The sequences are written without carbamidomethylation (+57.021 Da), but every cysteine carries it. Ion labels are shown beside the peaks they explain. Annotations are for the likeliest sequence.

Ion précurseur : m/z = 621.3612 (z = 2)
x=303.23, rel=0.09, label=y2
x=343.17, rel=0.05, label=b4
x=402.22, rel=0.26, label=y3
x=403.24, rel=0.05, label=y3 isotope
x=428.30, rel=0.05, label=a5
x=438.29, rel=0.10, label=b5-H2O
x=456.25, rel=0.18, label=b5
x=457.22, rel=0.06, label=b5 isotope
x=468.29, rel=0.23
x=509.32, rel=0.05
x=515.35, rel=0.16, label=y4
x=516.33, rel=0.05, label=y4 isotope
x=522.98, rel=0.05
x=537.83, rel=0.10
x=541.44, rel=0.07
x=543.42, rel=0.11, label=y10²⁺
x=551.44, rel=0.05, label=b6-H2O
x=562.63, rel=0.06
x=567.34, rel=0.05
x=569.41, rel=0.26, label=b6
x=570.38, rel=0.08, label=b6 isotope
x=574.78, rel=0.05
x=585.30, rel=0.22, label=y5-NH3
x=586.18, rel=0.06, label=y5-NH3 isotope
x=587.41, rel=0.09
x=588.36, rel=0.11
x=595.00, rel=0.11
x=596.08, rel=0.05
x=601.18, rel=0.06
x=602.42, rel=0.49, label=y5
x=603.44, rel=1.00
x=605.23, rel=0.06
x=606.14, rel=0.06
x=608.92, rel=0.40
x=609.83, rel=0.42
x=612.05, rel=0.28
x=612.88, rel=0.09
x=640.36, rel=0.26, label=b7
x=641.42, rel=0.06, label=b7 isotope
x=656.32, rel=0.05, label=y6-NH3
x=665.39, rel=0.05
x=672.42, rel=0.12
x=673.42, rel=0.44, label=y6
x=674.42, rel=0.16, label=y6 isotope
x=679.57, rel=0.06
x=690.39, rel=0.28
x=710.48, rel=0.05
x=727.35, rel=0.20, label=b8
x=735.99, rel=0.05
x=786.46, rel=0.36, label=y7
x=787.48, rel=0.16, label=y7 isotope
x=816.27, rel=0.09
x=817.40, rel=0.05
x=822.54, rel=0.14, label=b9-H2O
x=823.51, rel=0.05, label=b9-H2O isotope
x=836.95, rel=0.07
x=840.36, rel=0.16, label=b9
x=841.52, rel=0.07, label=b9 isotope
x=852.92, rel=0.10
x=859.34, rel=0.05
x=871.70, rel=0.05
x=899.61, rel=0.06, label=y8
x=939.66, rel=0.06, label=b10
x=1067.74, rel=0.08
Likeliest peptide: GVADILASIVQR (confidence 0.99)
Mods: none; Formula: C54H96N16O17; Calculated mass: 1240.7139 Da; Error: -4.9 ppm; Bond coverage: 8 of 11; Protein match: Uncharacterized protein (CHLRE_10g443750v5, A8II16); Protein positions: 86-97; Precursor neutral mass: 1240.708 Da; Order not shown by the fragments: G1-V2, A3-D4, Q11-R12

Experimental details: The biological source of the sample is Chlamydomonas reinhardtii. The sample: run type: fraction series; strain: UTEX 2337 (cell wall-less); material: whole cells; extract: nuclear extract (CelLytic PN kit); method: size exclusion fractionation (BioSep-SEC-s4000), Orbitrap Fusion; fraction: 34. Protein cleavage by trypsin. Low-resolution MS/MS; allow 0.5 m/z on fragment masses.